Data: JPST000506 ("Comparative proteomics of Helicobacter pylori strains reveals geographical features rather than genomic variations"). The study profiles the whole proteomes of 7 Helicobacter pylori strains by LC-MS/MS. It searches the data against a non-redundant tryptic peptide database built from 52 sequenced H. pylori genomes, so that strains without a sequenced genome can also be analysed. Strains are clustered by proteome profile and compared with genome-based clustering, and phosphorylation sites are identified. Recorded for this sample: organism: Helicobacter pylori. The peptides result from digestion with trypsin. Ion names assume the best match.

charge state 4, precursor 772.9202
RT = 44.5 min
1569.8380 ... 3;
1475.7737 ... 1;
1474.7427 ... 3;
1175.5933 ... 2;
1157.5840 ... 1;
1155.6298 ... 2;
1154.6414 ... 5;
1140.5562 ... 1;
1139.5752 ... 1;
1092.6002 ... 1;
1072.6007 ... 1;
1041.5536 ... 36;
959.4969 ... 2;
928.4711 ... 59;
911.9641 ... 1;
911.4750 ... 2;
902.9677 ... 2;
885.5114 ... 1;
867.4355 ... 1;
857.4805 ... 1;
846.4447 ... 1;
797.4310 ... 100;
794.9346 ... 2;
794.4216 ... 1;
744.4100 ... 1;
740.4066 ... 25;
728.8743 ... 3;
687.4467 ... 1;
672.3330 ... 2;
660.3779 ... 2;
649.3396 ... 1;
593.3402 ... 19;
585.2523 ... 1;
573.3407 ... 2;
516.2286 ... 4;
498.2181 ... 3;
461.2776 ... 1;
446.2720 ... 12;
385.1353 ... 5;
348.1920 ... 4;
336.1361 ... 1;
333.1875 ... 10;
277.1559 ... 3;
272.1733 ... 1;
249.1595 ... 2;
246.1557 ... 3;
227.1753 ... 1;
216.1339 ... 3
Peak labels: internal SK = 216.1339, internal IL = 227.1753, y2 = 246.1557, internal LY-CO = 249.1595, internal LY = 277.1559, y3 = 333.1875, internal MGF = 336.1361, internal IFS = 348.1920, b4-H2O = 385.1353, y4 = 446.2720, internal ILYA = 461.2776, b5-H2O = 498.2181, b5 = 516.2286, b6-H2O = 585.2523, y5 = 593.3402, b12-H2O^2 = 672.3330, b13-H2O^2 = 728.8743, y6 = 740.4066, internal PIFSWI = 744.4100, b14^2 = 794.4216, y7 = 797.4310, b15-NH3^2 = 867.4355, b16-NH3^2 = 902.9677, b16^2 = 911.4750, y8 = 928.4711, b17-NH3^2 = 959.4969, y9 = 1041.5536, y10 = 1154.6414, b11-H2O = 1157.5840, b11 = 1175.5933, b14-H2O = 1569.8380
Candidates, best first: {"ESADISKPIFSWILYALLLMGFFISAR": "99%"}
Chemical formula: C149H226N32O37S; Bonds covered: 13 of 26; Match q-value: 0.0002; Taxon: Helicobacter pylori; Precursor neutral mass: 3087.652 Da; Order taken from the database: E1-I5, S6-S11, W12-L14, Y15-A16, A26-R27